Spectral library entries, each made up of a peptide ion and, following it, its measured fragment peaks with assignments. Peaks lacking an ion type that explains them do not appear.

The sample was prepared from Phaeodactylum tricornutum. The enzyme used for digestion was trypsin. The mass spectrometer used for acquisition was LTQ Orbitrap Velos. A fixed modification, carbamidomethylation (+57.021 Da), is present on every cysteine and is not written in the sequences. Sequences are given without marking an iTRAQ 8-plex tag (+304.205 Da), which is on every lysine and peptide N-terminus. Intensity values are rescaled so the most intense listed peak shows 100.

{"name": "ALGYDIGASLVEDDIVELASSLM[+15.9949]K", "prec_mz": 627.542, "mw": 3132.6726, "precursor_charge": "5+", "productMz": [136.076, 173.128, 201.123, 229.118, 299.679, 336.119, 342.203, 356.221, 360.104, 376.246, 443.254, 451.316, 469.767, 478.773, 489.331, 534.352, 535.311, 546.352, 598.349, 709.414, 711.437, 798.466, 824.442, 885.504, 937.527, 956.533, 994.547, 1065.584, 1134.608, 1198.658], "RelativeIntensity": [26, 8, 18, 22, 15, 10, 10, 14, 12, 30, 11, 52, 11, 13, 22, 11, 12, 33, 61, 12, 16, 21, 100, 30, 16, 18, 17, 11, 15, 9], "ann": ["Imm-Y", "SL-CO internal", "SL internal", "DI internal", "y2^2", "GYD internal", "LVE internal", "y3^2", "EDD internal", "b1", "y5^2", "y1", "y6-H2O^2", "y6^2", "b2", "y2-CH4SO", "y7^2", "b3", "y2", "b4", "y3", "y4", "b5", "y5", "b6", "y6", "b7", "b8", "b9-H2O", "y8"]}
Conf.: firm